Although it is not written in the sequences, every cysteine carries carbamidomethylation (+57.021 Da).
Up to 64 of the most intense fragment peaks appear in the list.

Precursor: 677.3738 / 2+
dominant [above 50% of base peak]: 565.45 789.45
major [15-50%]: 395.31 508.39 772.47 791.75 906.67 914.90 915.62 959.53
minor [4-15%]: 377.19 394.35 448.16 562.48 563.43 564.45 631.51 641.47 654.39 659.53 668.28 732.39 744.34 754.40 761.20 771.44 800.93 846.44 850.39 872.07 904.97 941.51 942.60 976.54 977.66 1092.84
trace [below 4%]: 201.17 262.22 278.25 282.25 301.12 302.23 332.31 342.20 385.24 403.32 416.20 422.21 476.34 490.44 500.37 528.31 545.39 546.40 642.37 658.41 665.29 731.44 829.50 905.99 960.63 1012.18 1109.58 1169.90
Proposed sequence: FNDADLIGLPLR[Label:13C(6)15N(4)] (99%)
Formula: C55[13C]6H98N12[15N]4O18
Calculated monoisotopic mass: 1352.7328 Da
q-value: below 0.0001
Protein match: Proline--tRNA ligase (proS, A6QGG3)
Annotated peaks:
b2+ 262.22
b3+ 377.19
y3+ 395.31
b4+ 448.16
y4-H2O+ 490.44
y4+ 508.39
b5-H2O+ 545.39
y5+ 565.45
b6-H2O+ 658.41
b7-H2O+ 771.44
b7-NH3+ 772.47
b7+ 789.45
y7+ 791.75
b8-NH3+ 829.50
b8+ 846.44
y8+ 906.67
b9-H2O+ 941.51
b9-NH3+ 942.60
b9+ 959.53
y10+ 1092.84

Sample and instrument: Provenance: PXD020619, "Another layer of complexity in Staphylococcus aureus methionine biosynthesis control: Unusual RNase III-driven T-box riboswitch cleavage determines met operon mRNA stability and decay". Biological source: Staphylococcus aureus subsp. aureus str. Newman. Recorded for this sample: strain: Newman; material: cells; medium: chemically defined medium without methionine; treatment: methionine addition after methionine deprivation; dose: 10 mM methionine. The sample was digested using trypsin. MS2 resolution: low (0.5 m/z tolerance).